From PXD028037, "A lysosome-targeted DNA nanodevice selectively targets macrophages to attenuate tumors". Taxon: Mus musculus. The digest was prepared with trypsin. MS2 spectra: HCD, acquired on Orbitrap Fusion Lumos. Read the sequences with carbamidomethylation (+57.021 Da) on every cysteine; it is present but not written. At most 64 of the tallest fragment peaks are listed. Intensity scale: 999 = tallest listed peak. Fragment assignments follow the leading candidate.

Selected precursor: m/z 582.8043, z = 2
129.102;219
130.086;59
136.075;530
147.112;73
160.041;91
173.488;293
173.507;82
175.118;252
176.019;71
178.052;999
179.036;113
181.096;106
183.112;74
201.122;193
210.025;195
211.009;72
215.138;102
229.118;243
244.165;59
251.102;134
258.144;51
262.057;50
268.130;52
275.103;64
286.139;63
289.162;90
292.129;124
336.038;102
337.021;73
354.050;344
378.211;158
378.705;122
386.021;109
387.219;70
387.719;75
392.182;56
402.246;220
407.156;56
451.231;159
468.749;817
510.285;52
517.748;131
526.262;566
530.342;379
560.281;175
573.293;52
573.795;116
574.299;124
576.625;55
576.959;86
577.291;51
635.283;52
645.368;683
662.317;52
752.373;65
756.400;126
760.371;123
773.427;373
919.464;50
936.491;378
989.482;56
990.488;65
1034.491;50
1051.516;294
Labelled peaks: y1 +R = 175.118, y2 +N = 289.162, y3 +L = 402.246, y4 +K = 530.342, y5 +D = 645.368, y6 +Q = 773.427, y6++ = 387.219, y7 +Y = 936.491, y7++ = 468.749, y8 +D = 1051.516, y8++ = 526.262, b2 +ID = 229.118, b3 +Y = 392.182, b8 = 990.488, y6-NH3 = 756.400, y6-H2O++ = 378.211, y6-NH3++ = 378.705, y7-NH3 = 919.464, y8-NH3 = 1034.491, y8-NH3++ = 517.748, a2 = 201.122, prec-H2O++ = 573.795, internal YQ = 292.129, internal DYQ = 407.156, imm(Y) = 136.075, prec-H2O++ M+1 = 574.299
Putative peptide: IDYQDKLNR
Confidence: 99%
Mods: none
Explained intensity: 57%
Backbone bonds with an ion: 8 of 8
Taxon: Mus musculus